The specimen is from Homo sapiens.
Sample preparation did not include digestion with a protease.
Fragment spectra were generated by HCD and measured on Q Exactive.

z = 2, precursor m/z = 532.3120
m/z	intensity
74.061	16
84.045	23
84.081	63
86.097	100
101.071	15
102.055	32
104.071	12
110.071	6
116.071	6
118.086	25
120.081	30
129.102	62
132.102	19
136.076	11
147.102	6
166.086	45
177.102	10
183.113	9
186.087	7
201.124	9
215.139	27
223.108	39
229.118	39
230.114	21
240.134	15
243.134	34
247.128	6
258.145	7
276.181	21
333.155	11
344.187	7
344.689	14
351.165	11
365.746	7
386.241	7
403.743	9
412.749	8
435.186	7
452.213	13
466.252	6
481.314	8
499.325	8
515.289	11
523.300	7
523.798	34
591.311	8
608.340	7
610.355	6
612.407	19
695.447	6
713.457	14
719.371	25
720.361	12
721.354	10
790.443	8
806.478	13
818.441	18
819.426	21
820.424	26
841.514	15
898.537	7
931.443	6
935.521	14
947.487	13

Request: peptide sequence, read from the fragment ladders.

A precursor at m/z 532.3120 with charge 2+ means a neutral mass of 1062.609 Da.

Reading from the C-terminal end, the y series starts at water plus a proton (19.018):
y1 166.086: +147.068 = F
y2 223.108: +57.022 = G
y3 351.165: +128.057 = Q
y4 452.213: +101.048 = T
y(n) 806.478: +354.265 = residues left unassigned
y(n) 935.521: +129.043 = E
The whole peptide (MH+) lies 128.10 above the last y ion, matching K

For the b series, read from the N-terminus and start from a proton (1.007):
b2 258.145: +257.138 = perhaps E + K, or R + T (order unknown)
b3 386.241: +128.096 = K
b4 499.325: +113.084 = L/I
b5 612.407: +113.082 = L/I
b6 713.457: +101.050 = T
b7 841.514: +128.057 = Q
b8 898.537: +57.023 = G
Interval from the last b ion to the full peptide (MH+ less H2O): 147.07 = F

The spectrum matches KEKLLTQGF, whose calculated mass is 1062.607 Da. The ladders do not distinguish L from I.

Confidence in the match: very strong, 99%
Explained peaks: [(74.061, "imm(T)"), (84.045, "imm(E-H2O)"), (84.081, "imm(K-NH3)"), (86.097, "imm(L/I)"), (101.071, "imm(Q)"), (102.055, "imm(E)"), (120.081, "imm(F)"), (166.086, "y1"), (223.108, "y2"), (240.134, "b2-H2O"), (258.145, "b2"), (333.155, "y3-H2O"), (351.165, "y3"), (386.241, "b3"), (403.743, "y7^2"), (412.749, "b7-NH3^2"), (435.186, "y4-NH3"), (452.213, "y4"), (481.314, "b4-H2O"), (499.325, "b4"), (523.798, "prec-NH3^2"), (612.407, "b5"), (695.447, "b6-H2O"), (713.457, "b6"), (806.478, "y7"), (841.514, "b7"), (898.537, "b8"), (935.521, "y8")]